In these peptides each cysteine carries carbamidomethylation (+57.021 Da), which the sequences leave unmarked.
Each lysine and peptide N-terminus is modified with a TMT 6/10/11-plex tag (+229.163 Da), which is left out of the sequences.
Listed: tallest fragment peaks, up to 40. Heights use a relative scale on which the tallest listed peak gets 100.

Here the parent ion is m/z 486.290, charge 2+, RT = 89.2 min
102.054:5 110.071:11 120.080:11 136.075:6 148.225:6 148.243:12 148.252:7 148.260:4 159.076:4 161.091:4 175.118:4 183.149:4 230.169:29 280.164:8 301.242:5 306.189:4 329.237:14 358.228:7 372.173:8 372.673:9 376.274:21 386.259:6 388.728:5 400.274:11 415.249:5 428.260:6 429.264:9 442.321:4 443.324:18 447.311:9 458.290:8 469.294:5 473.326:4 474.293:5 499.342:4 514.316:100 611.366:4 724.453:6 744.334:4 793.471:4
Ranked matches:
1. VANPLSAA | confident, 99%
Formula: C40[13C]4H75N10[15N]O13
Matched intensity: 44%
Cleavages seen: 6 of 7
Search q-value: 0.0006
Protein match: Angiotensinogen (AGT, A0ABI7XUA2)
Protein positions: 471-478
Observed mass: 970.565 Da
Stretches of unproven order: none
Marked peaks: 514.316 [b3] | 230.169 [tag ion] | 329.237 [b1] | 400.274 [b2] | 724.453 [b5] | 301.242 [a1] | 161.091 [y2] | 793.471 [b6-H2O] | 611.366 [b4]

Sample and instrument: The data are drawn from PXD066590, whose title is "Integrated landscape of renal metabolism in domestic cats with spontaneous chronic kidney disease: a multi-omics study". Sample species: Felis catus. Recorded for this sample: material: kidney cortex. Digestion protease: trypsin. What were the spectra measured on? Orbitrap Fusion Lumos.